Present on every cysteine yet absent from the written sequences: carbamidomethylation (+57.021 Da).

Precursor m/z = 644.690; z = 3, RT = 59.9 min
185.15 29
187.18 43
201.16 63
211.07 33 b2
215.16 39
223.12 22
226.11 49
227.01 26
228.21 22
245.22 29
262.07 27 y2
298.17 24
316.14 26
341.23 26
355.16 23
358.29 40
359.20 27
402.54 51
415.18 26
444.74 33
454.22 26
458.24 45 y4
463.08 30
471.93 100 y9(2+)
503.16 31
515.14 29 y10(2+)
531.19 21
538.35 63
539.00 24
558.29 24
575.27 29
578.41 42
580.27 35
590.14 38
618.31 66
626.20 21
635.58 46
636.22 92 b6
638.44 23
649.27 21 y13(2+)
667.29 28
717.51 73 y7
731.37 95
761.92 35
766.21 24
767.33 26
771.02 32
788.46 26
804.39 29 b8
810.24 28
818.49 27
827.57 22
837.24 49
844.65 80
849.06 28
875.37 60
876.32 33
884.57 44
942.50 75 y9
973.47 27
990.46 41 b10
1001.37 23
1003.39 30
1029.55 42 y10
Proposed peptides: {"PLLPSQPAVSPQASTPVSR": "90%"}
Theoretical neutral mass: 1931.0476 Da | Share of listed intensity explained: 25% | Backbone bonds with an ion: 8 of 18 | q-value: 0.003 | Order not shown by the fragments: P1-L2, L3-Q6, P7-A8, P11-Q12, A13-T15, P16-V17, S18-R19

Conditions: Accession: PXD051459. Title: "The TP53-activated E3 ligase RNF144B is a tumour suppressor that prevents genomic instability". Species of origin: Mus musculus. Sample details: material: oncogene-expressing (E1A, HRas G12V) mouse embryonic fibroblasts; genotype: Rnf144b knockdown (shRNA); medium: DMEM with 10% FBS. Digested with trypsin. The instrument was Orbitrap Eclipse, and the fragmentation method was HCD. Fragment tolerance: 0.5 m/z.